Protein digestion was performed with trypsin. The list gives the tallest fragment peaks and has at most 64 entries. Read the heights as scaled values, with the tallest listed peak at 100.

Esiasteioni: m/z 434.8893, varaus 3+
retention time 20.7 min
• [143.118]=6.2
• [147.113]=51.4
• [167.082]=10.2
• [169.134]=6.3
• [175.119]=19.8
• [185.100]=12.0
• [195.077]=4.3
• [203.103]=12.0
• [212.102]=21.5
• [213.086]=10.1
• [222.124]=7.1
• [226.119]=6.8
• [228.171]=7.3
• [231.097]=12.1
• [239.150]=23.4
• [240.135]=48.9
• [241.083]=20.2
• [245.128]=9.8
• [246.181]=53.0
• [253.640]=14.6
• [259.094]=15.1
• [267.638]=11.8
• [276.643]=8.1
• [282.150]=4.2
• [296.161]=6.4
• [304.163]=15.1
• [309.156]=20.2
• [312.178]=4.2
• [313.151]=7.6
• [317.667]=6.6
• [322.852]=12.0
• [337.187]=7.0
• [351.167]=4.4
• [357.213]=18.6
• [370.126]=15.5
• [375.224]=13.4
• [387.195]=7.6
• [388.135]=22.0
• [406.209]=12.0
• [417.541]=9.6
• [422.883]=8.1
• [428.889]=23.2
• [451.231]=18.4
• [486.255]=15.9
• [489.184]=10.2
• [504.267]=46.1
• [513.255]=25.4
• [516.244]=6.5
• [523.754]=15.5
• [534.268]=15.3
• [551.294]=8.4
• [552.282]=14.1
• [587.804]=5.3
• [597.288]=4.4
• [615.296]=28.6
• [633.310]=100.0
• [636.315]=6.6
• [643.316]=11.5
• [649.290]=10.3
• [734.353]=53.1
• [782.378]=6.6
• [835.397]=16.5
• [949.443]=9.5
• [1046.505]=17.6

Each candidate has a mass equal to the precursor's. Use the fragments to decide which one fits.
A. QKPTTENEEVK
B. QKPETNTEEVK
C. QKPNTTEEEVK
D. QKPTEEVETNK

Answer: C

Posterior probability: 99%
Identified fragments:
- y1, 147.11
- internal TT, 203.10
- internal PN, 212.10
- internal TE-H2O, 213.09
- b4-NH3(2+), 226.12
- y2-H2O, 228.17
- internal TE, 231.10
- b2-H2O, 239.15
- b2-NH3, 240.14
- internal EE-H2O, 241.08
- y2, 246.18
- internal EE, 259.09
- b5-NH3(2+), 276.64
- internal PNT, 313.15
- b3-NH3, 337.19
- y3-H2O, 357.21
- internal EEE-H2O, 370.13
- y3, 375.22
- internal EEE, 388.14
- precursor-H2O(3+), 428.89
- b4-NH3, 451.23
- y4-H2O, 486.26
- internal TEEE, 489.18
- y4, 504.27
- y9(2+), 523.75
- b5-H2O, 551.29
- b5-NH3, 552.28
- y10(2+), 587.80
- y5-H2O, 615.30
- y5, 633.31
- y6, 734.35
- y7, 835.40
- y8, 949.44
- y9, 1046.51